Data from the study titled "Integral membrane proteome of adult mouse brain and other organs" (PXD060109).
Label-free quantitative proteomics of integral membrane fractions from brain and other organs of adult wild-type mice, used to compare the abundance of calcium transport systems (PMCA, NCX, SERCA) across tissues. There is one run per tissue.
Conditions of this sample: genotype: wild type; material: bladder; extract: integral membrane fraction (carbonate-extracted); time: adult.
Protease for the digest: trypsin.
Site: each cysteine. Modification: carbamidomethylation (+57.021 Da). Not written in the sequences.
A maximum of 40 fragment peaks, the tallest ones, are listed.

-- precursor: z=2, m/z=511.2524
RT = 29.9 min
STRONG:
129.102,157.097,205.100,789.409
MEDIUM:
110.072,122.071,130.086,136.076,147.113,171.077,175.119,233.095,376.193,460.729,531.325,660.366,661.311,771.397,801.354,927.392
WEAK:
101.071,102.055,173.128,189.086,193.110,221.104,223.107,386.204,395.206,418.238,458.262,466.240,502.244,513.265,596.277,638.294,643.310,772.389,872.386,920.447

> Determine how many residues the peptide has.
The peptide is 8 residues long.

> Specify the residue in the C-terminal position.
Lysine, symbol K.

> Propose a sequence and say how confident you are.
TMEEIRDK
Assignment confidence: 99%

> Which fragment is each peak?
imm(E)	102.06
y1-H2O	129.10
y1-NH3	130.09
y1	147.11
a2	205.10
b2	233.10
y6-H2O 2+	386.20
y6 2+	395.21
y3	418.24
y7 2+	460.73
p-H2O 2+	502.24
y4	531.33
y5	660.37
y6-H2O	771.40
y6-NH3	772.39
y6	789.41
y7	920.45

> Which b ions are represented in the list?
b2.

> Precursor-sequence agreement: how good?
Calculated m/z: 511.2528; error: -0.7 ppm.

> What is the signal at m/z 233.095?
What appears at m/z 233.095 is b2, namely the first 2 residues (TM), charge 1+.

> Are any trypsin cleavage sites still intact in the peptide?
Cleavage did not occur after R6; the total is 1.